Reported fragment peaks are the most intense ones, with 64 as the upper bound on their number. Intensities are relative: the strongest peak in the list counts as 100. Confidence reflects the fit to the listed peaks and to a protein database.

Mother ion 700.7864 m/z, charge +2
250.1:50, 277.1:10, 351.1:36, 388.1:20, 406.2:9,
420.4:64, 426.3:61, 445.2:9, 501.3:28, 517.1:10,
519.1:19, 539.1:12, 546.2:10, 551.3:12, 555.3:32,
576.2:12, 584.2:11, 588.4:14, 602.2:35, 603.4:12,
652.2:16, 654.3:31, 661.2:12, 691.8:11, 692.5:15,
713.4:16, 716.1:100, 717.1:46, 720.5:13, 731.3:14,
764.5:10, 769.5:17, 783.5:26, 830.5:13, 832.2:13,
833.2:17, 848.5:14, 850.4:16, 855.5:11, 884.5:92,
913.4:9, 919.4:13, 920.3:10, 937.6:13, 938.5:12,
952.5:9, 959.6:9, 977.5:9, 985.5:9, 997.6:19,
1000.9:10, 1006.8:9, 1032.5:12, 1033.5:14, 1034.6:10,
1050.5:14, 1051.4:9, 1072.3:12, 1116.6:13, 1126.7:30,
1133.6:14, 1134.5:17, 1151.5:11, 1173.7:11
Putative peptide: VTDETSGC(+57.02)SLTC(+57.02)A
Assignment confidence: 0.99
Modifications: carbamidomethylation on C8 and carbamidomethylation on C12; Elemental formula: C53H89N15O25S2; Monoisotopic mass: 1399.5595 Da; Precursor error: -0.9 ppm; Explained intensity: 18%; Backbone bonds with an ion: 5 of 12; Neutral mass: 1399.558 Da; Termini: one end was not made by the enzyme; Residues the ladder does not order: V1-E4, S6-C8, S9-L10, C12-A13
Assignments:
y2: 250.1
y3: 351.1
y5: 551.3
y8: 855.5
b4: 445.2
b5: 546.2
b8: 850.4
b10: 1050.5
b11: 1151.5
b9-18: 919.4
b10-18: 1032.5
precursor-18(2+): 691.8
b9-18 M+1: 920.3
b10 M+1: 1051.4

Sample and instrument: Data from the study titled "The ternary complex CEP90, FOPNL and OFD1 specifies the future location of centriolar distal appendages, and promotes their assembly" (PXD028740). Species sampled: Homo sapiens. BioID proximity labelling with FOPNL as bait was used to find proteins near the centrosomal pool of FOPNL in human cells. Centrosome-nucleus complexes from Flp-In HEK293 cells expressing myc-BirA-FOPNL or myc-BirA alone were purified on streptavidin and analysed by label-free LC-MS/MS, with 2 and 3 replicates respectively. Sample conditions: strain: HEK293 Flp-In T-REx; material: centrosome-nucleus complexes; extract: streptavidin pull-down (BioID). The proteins underwent trypsin digestion. For these measurements the instrument was Orbitrap Fusion and fragmentation was done by CID. The fragment scans are low resolution (about ±0.5 m/z).